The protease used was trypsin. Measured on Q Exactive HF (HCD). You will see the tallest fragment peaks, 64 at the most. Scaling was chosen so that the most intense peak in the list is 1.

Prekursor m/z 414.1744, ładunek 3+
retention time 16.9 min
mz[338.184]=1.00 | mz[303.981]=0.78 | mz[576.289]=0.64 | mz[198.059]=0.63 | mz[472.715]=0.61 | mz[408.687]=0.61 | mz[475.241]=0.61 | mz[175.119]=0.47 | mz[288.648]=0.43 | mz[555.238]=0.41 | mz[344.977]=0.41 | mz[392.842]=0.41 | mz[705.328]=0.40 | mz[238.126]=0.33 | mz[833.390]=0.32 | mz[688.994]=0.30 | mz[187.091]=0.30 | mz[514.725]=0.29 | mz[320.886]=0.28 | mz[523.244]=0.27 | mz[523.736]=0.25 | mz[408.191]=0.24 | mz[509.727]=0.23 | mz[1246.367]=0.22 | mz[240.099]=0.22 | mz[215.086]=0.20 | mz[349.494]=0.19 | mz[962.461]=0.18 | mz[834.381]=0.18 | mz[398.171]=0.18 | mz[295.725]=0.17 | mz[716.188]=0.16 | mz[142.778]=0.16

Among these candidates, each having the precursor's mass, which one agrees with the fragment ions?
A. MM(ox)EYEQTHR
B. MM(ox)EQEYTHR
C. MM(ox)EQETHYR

Candidate C. Matching the b and y ions to the spectrum gives 3 for A, 6 for B and 9 for C.

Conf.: probable
Next best: M(ox)MEQETHYR (unlikely)
Fragment ions under the best match:
y1 175.119
b2-CH4SO 215.086
y3++ 238.126
y4++ 288.648
y2 338.184
p-CH4SO+++ 392.842
y6-H2O++ 408.191
y6-NH3++ 408.687
y7-H2O++ 472.715
y3 475.241
y8++ 555.238
y4 576.289
y5 705.328
y6 833.390